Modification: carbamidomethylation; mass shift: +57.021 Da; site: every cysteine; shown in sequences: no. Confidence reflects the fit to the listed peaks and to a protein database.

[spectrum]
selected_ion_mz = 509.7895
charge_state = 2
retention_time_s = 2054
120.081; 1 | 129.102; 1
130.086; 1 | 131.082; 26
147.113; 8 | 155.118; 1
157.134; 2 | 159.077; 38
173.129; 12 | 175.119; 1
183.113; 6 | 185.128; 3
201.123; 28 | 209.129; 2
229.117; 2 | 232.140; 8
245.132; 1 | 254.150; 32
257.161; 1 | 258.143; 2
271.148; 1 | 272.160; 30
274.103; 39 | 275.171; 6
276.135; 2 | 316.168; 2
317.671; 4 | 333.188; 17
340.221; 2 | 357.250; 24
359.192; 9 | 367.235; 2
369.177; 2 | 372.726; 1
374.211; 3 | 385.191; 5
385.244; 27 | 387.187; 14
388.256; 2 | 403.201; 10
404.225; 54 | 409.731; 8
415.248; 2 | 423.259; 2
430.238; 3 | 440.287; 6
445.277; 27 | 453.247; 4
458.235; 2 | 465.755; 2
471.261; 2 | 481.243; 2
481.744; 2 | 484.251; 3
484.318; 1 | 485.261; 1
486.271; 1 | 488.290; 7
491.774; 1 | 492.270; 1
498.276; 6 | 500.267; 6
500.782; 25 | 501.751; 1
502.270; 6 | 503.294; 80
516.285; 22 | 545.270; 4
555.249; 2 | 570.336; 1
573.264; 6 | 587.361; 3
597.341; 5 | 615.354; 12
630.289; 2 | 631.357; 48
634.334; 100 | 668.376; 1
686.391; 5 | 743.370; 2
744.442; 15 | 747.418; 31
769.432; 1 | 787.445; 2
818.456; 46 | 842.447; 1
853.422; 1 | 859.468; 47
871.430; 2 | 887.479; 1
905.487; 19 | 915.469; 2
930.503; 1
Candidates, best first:
1. LSALMVATGR - 0.99
Modifications: none | Molecular formula: C43H79N13O13S | Calculated mass: 1017.5641 Da | Precursor mass error: +0.3 ppm
Peak labels:
131.08,SA-CO internal
157.13,AL-CO internal
159.08,SA internal
173.13,a2
175.12,y1
183.11,b2-H2O
185.13,AL internal
201.12,b2
232.14,y2
245.13,LM internal
254.15,b3-H2O
272.16,b3
316.17,ALM internal
317.67,y6 2+
333.19,y3
357.25,a4
367.24,b4-H2O
374.21,y7 2+
385.24,b4
403.20,SALM internal
404.23,y4
409.73,y8 2+
453.25,y9 2+
486.27,y5-NH3
488.29,a5
498.28,b5-H2O
500.78,parent-H2O 2+
503.29,y5
516.29,b5
587.36,a6
597.34,b6-H2O
615.35,b6
634.33,y6
668.38,b7-H2O
686.39,b7
747.42,y7
769.43,b8-H2O
787.45,b8
818.46,y8
887.48,y9-H2O
905.49,y9

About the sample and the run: Which fragmentation method? HCD. Sample: chemically synthesised peptides.